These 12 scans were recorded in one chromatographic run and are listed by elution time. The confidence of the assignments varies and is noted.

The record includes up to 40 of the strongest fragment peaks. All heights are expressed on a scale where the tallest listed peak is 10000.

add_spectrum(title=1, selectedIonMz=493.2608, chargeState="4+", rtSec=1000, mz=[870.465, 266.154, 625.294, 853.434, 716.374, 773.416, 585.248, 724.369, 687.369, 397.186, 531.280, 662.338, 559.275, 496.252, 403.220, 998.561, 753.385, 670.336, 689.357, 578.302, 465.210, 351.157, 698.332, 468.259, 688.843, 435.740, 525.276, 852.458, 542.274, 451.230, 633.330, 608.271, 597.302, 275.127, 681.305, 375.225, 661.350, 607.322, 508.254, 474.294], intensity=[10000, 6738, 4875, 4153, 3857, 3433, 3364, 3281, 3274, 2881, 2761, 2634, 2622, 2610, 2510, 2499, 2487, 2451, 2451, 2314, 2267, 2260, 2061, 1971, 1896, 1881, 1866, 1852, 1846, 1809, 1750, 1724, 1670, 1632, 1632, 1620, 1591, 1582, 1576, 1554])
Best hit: C(pam)GS(-h2o)LGNIHHKPGGGQVEVK
How sure: 35%
Peak annotations:
375.225 → y3+
397.186 → int(PGGGQ)
403.220 → int(HHK)
435.740 → y9++
474.294 → y4+
496.252 → int(PGGGQV)
585.248 → b6+
670.336 → a7+
681.305 → b7-NH3+
698.332 → b7+
773.416 → y8+
852.458 → y9-H2O+
853.434 → y9-NH3+
870.465 → y9+
998.561 → y10+

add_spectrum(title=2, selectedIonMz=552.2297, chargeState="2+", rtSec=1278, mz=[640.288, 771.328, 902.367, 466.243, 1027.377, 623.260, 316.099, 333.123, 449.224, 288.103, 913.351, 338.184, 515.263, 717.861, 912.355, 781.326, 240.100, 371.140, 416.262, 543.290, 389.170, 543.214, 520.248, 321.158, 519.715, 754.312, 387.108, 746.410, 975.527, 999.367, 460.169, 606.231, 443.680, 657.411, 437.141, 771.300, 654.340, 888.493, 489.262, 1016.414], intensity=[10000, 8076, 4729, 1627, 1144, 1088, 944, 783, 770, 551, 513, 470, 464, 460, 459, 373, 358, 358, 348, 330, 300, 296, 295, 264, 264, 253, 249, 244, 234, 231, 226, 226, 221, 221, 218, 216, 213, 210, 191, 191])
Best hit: SNMMC(pam)QYR
How sure: 99%
Precursor mass error: +8.2 ppm
Termini: one end was not made by the enzyme
Peak annotations:
316.099 → b3-NH3+
321.158 → y2-NH3+
333.123 → b3+
338.184 → y2+
466.243 → y3+
543.214 → precursor-H2O++
623.260 → y4-NH3+
640.288 → y4+
754.312 → y5-NH3+
771.328 → y5+
902.367 → y6+
1016.414 → y7+

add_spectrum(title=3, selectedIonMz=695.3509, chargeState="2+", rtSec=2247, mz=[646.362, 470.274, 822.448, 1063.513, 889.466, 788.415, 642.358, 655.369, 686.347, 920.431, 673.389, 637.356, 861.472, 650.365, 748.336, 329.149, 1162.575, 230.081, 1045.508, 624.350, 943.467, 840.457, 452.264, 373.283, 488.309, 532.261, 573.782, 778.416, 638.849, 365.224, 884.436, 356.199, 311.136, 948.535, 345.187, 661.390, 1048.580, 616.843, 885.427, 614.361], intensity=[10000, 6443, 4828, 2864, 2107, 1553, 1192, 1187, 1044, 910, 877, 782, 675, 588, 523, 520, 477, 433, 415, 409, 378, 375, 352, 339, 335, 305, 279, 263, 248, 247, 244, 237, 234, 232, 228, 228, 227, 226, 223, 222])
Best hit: SRTPSLPT(ph)PPTR
How sure: 80%
Peak annotations:
345.187 → b3+
356.199 → y3-NH3+
452.264 → y4-H2O+
470.274 → y4+
573.782 → y10++
614.361 → a6+
624.350 → b6-H2O+
642.358 → b6+
646.362 → precursor-H3PO4++
650.365 → y6-H3PO4+
686.347 → precursor-H2O++
748.336 → y6+
822.448 → b8-H3PO4+
920.431 → b8+
1045.508 → y9+
1048.580 → y10-H3PO4+

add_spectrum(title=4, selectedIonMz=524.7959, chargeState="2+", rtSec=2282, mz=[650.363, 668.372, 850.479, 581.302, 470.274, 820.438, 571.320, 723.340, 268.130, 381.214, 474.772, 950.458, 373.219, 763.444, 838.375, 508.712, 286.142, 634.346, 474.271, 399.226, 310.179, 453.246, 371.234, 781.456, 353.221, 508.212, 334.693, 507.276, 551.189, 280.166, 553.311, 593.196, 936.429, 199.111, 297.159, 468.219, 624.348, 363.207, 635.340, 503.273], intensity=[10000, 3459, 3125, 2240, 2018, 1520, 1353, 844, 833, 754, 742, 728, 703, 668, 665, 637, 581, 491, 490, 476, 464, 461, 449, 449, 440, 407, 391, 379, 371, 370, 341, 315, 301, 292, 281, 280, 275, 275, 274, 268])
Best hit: unassigned

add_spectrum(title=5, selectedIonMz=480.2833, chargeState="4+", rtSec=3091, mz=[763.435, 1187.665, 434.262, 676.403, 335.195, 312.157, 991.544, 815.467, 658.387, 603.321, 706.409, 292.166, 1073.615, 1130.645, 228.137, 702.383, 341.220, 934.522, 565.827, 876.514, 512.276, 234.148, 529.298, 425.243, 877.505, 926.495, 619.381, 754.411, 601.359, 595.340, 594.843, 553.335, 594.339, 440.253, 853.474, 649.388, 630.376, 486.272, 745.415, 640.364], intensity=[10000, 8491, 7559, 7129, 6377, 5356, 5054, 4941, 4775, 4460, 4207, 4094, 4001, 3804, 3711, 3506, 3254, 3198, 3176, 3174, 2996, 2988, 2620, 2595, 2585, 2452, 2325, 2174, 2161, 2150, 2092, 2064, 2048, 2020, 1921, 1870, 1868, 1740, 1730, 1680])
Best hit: VQIVYKPVDLSK(gg)VTSK
How sure: 90%
Precursor mass error: +5.5 ppm
Peak annotations:
228.137 → b2+
234.148 → y2+
292.166 → int(YK)
312.157 → int(PVD)
335.195 → y3+
341.220 → b3+
425.243 → int(PVDL)
434.262 → y4+
440.253 → int(KPVD)
512.276 → int(PVDLS)
594.339 → y10++
594.843 → y10++ isotope
595.340 → y10++ 2nd isotope
649.388 → y11-H2O++
658.387 → y11++
676.403 → y5+
745.415 → y6-H2O+
754.411 → int(PVDLSK(gg))
763.435 → y6+
876.514 → y7+
877.505 → b15-H2O++
991.544 → y8+
1187.665 → y10+

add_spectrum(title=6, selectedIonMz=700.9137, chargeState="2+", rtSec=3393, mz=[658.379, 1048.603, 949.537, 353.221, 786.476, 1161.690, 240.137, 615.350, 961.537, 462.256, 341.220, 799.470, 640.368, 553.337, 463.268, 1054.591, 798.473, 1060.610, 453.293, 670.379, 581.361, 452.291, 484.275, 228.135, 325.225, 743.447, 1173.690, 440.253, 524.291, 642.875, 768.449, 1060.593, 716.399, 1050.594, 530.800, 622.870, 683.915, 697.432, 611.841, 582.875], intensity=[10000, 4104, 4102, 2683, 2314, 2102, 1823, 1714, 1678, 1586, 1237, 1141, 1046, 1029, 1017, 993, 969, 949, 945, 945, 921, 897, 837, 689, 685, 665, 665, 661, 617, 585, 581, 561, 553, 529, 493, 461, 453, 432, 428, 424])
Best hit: VQIQN(deam)KKVDISK
How sure: 30%
Runners-up: VQIQ(deam)NKKVDISK (prob. 15%)
The doubt is over which residue is modified.
Peak annotations for the leading candidate:
228.135 → b2+
341.220 → b3+
462.256 → y4+
530.800 → y9++
1054.591 → b9+
1060.593 → y9+
1173.690 → y10+

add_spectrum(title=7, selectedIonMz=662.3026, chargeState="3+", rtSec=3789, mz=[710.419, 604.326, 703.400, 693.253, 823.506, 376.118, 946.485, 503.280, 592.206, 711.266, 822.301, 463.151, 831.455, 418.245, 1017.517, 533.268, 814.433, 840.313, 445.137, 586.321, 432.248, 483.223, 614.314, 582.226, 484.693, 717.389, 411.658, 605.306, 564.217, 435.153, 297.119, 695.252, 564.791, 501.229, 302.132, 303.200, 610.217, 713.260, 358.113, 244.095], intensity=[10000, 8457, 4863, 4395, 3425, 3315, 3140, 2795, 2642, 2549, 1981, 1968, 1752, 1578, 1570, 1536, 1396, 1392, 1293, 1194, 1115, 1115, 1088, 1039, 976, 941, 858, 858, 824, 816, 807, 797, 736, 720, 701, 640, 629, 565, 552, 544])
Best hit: (fo)-MTDSFTEQADQVTAEVGK
How sure: 85%
Precursor mass error: +6.5 ppm
Peak annotations:
244.095 → int(DQ)
302.132 → int(TAE)
303.200 → y3+
358.113 → b3-H2O+
376.118 → b3+
432.248 → y4+
435.153 → a4+
445.137 → b4-H2O+
463.151 → b4+
503.280 → y5+
564.791 → y11-NH3++
582.226 → a5+
586.321 → y6-H2O+
592.206 → b5-H2O+
604.326 → y6+
610.217 → b5+
693.253 → b6-H2O+
703.400 → y7+
711.266 → b6+
814.433 → y8-NH3+
822.301 → b7-H2O+
831.455 → y8+
840.313 → b7+
946.485 → y9+
1017.517 → y10+

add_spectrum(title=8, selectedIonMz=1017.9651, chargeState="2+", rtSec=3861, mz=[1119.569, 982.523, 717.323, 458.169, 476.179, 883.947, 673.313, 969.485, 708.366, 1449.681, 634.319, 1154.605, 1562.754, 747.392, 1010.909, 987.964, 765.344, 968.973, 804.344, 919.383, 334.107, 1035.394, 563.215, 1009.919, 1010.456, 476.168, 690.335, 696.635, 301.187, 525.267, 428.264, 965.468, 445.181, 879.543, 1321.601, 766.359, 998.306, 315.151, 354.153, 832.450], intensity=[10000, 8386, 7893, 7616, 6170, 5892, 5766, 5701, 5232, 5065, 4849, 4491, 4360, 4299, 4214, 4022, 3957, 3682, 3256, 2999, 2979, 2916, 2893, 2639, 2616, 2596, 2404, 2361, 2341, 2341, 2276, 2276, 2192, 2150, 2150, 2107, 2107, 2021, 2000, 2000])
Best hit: S(ph)TPTAEDVTAPLVDEGAPGK
How sure: 45%
Runners-up: ST(ph)PTAEDVTAPLVDEGAPGK (prob. 30%); STPT(ph)AEDVTAPLVDEGAPGK (prob. 5%)
The doubt is over which residue is modified.
Peak annotations for the leading candidate:
301.187 → y3+
673.313 → y7+
883.947 → y18++
968.973 → precursor-H3PO4++
982.523 → y10+
1035.394 → b10-H2O+
1154.605 → y12+

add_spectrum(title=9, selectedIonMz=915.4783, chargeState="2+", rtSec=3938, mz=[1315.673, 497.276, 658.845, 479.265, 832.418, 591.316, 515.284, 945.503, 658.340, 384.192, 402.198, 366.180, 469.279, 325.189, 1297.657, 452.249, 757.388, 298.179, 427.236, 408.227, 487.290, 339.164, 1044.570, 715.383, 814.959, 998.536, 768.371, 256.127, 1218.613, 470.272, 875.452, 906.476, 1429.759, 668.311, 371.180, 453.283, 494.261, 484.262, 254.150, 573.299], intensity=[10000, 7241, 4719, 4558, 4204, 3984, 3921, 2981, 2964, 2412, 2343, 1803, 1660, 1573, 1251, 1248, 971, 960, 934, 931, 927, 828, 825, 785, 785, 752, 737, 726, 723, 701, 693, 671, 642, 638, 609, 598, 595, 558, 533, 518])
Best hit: GATATLPC(pam)VLGT(-h2o)TPPSYK
How sure: 20%
Runners-up: GATATLPC(pam)VLGTT(-h2o)PPSYK (prob. 20%)
The doubt is over which residue is modified.
Peak annotations for the leading candidate:
254.150 → int(LGT(-h2o))
339.164 → int(GT(-h2o)TP)
384.192 → b5-H2O+
402.198 → b5+
484.262 → int(LPC(pam)V)
487.290 → a6+
494.261 → y4+
497.276 → b6-H2O+
515.284 → b6+
573.299 → y5-H2O+
591.316 → y5+
658.340 → y12++
658.845 → y12++ isotope
757.388 → y7-H2O+
768.371 → b8-H2O+
832.418 → y8+
906.476 → precursor-H2O++
945.503 → y9+
998.536 → b10+
1044.570 → y10+
1218.613 → y11+
1297.657 → y12-H2O+
1315.673 → y12+

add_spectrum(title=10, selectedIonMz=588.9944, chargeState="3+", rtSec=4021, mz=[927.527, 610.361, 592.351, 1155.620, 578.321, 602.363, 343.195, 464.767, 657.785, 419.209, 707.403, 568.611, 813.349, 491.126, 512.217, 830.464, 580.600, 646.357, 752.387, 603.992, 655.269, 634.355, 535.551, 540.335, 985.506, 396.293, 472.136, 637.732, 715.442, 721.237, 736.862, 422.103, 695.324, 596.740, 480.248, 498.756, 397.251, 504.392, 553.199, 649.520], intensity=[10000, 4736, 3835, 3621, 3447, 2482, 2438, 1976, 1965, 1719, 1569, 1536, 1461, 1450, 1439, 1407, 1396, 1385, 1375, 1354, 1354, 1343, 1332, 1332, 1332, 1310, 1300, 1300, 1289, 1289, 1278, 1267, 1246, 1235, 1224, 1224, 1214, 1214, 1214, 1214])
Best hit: LQTAPVPMPDLK(gg)NVK
How sure: 80%
Runners-up: LQTAPVPMPDLKNVK(gg) (prob. 5%)
The doubt is over which residue is modified.
Peak annotations for the leading candidate:
343.195 → b3+
578.321 → y9++
592.351 → b6-H2O+
602.363 → y4+
610.361 → b6+
707.403 → b7+
715.442 → y5+
830.464 → y6+
927.527 → y7+
1155.620 → y9+

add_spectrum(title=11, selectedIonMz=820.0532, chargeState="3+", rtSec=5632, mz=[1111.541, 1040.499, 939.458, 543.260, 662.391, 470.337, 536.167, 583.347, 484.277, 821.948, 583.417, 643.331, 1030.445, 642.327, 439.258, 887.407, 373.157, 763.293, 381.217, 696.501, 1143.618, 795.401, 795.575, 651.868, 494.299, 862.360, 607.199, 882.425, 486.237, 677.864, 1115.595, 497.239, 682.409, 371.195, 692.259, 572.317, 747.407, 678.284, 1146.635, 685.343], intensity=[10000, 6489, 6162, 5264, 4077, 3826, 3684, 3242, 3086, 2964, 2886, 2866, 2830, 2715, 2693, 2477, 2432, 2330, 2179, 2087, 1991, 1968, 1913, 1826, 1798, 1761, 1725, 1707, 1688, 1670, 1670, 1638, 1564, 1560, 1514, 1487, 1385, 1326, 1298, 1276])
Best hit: not identified

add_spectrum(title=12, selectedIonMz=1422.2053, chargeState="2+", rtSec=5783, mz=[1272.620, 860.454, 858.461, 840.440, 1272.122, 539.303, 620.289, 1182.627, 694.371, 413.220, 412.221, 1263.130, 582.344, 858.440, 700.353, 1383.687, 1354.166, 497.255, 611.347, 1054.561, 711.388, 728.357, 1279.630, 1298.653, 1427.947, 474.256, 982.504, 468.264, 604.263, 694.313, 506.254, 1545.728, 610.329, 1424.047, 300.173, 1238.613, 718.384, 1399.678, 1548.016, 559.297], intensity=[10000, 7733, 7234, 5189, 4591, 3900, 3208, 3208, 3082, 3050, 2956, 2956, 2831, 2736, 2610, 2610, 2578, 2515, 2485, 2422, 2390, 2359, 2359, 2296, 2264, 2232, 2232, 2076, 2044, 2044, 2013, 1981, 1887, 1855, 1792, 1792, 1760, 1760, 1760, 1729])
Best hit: WLPAAATFPVQ(deam)DPASGAALGMVADC(pam)GVR
How sure: 50%
Runners-up: WLPAAATFPVQDPASGAALGMVADC(pam)GVR at M+1 (prob. 10%)
The extra dalton could be deamidation or an isotope peak.
Peak annotations for the leading candidate:
300.173 → b2+
412.221 → int(PAAAT)
468.264 → b4+
539.303 → b5+
582.344 → a6+
610.329 → b6+
620.289 → y5+
711.388 → b7+
840.440 → b8-H2O+
858.440 → b8+
1054.561 → b10+
1272.620 → y26++
1298.653 → b12+
1545.728 → y16+

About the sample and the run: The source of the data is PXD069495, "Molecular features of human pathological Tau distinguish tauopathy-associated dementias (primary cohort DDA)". The analysed material came from Homo sapiens. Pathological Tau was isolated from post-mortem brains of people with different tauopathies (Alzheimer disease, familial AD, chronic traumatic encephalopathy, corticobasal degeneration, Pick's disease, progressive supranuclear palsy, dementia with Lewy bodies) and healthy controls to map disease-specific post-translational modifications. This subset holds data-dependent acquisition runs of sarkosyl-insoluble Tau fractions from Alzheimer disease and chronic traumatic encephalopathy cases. The sample: material: cerebral cortex; clinical group: Alzheimer disease; extract: sarkosyl-insoluble fraction. The digestion used trypsin. The instrument used was timsTOF Pro.